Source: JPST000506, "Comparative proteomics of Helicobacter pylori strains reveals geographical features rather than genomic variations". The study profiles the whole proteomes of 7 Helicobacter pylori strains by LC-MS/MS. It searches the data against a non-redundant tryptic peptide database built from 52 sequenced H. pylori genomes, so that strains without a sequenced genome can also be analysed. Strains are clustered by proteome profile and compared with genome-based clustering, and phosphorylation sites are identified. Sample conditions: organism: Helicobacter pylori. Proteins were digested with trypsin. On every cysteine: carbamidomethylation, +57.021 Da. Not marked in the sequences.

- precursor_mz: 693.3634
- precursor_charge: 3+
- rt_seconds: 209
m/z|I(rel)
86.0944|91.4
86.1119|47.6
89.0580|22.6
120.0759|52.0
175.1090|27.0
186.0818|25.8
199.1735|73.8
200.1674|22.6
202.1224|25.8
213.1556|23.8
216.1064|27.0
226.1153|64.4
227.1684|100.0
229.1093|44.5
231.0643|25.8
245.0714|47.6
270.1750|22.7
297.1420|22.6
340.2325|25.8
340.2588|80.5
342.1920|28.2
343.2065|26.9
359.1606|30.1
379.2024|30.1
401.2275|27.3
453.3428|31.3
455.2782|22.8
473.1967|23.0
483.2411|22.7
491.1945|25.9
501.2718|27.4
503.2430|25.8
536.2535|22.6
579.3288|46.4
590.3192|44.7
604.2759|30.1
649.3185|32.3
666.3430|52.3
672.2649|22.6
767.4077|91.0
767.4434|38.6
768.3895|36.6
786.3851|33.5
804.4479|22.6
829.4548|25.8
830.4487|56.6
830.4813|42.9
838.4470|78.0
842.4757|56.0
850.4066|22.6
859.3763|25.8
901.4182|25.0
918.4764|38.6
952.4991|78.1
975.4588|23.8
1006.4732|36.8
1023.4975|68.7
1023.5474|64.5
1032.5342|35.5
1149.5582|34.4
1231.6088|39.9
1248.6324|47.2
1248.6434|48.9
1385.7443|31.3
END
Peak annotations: y3 +GFR (379.2024); y5 +SL (579.3288); y6 +S (666.3430); y7 +T (767.4077); y8 +A (838.4470); y9 +N (952.4991); y10 +A (1023.4975); y12 +PQ (1248.6324); b2 +IL (227.1684); b3 +L (340.2588); b4 +I (453.3428); b7 +DFD (830.4813); y6-17 (649.3185); y10-17 (1006.4732); y10-18^2+ (503.2430); y12-17 (1231.6088); a2 (199.1735); int(PQ) (226.1153); immonium L/I (86.0944)
Possible sequences:
- ILLIDFDPQANATSSLGFR, probability 99%
PTMs: none | Elemental formula: C94H148N24O29 | Mass error: -7.7 ppm | Share of listed intensity explained: 44% | Precursor neutral mass: 2077.068 Da